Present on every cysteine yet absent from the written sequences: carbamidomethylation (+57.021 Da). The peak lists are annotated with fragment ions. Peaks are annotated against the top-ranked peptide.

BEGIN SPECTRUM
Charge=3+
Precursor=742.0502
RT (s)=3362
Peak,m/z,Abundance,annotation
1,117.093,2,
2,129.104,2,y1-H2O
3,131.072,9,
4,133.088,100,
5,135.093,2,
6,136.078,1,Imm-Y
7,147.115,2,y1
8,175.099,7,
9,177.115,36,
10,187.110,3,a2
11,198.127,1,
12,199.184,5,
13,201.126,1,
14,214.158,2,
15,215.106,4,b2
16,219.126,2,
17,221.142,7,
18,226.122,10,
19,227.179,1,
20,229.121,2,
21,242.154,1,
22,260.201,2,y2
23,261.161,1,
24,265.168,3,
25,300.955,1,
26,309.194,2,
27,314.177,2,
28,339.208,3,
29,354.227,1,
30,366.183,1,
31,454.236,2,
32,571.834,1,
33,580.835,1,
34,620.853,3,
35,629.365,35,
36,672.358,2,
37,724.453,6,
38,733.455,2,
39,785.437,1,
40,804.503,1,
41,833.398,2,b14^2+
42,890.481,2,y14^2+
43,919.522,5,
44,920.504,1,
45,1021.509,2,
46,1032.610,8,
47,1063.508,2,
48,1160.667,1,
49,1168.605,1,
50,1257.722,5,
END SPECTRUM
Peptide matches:
1. VDTESLTERDQIDYWILK - fairly confident, 90%
Modified residues: none
Molecular formula: C99H154N24O34
Calculated mass: 2223.1059 Da
Share of listed intensity explained: 6%
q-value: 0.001
Protein: Penicillin-binding protein 2 (CNY62_01915, A0A291C174)
Protein's organism: Brochothrix thermosphacta
Order not shown by the fragments: V1-D2, T3-E4, S5-Y14, W15-I16
Further peaks fit a co-eluting peptide: LLPQLDATTIASIK [z=2] - b2 (227.179), y7 (733.455), y9 (919.522), y10 (1032.610), y11 (1160.667), y12 (1257.722)

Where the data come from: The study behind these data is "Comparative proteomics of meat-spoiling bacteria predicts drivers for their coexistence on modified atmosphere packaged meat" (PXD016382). Experimental condition: material: bacterial cells; medium: meat simulation medium; time: exponential growth phase. The peptides result from digestion with trypsin. Spectra from Q Exactive HF-X, fragmentation method HCD.